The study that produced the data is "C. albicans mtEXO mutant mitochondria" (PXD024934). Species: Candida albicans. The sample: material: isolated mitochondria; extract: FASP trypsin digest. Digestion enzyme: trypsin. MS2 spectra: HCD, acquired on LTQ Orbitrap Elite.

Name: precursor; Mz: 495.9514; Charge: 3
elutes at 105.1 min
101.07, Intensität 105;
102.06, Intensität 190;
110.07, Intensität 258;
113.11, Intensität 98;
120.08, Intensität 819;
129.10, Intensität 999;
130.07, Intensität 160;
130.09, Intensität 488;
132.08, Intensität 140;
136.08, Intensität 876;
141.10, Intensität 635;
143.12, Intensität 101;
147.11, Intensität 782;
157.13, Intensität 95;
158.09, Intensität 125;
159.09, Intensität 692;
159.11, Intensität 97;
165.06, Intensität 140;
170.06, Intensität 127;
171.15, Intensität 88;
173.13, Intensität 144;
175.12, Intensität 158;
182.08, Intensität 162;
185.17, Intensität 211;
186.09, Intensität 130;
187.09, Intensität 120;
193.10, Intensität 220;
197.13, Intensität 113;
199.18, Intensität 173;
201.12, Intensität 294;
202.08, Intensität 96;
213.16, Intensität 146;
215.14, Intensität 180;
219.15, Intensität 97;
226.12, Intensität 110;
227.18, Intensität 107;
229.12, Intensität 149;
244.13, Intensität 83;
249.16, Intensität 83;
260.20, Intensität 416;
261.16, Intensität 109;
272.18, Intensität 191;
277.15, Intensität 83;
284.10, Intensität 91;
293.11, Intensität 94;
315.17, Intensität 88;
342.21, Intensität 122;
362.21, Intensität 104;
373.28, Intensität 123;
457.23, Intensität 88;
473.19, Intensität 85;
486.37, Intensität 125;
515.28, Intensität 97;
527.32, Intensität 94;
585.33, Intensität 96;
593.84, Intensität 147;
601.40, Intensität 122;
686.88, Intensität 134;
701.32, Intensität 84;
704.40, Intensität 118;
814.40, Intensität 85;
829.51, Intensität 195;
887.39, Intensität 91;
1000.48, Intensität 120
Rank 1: IWNDKDIDILIK
Confidence in the match: secure, 99%
Alternative assignments: none
Mods: none | Monoisotopic mass: 1484.8239 Da | Precursor mass error: +5.7 ppm | Bonds covered: 8 of 11 | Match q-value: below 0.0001 | From protein: Proteasome subunit alpha type (PRE9, Q5AEB8) | Protein's organism: Candida albicans | Residues whose order the peaks leave open: N3-K5, D6-I7
Labelled peaks: 129.10 [y1-H2O+]; 130.09 [y1-NH3+]; 147.11 [y1+]; 159.09 [immonium W]; 260.20 [y2+]; 272.18 [a2+]; 342.21 [internal IDI]; 373.28 [y3+]; 457.23 [internal DIDI]; 486.37 [y4+]; 585.33 [y10-NH3++]; 593.84 [y10++]; 601.40 [y5+]; 686.88 [y11++]; 829.51 [y7+]; 1000.48 [b8+]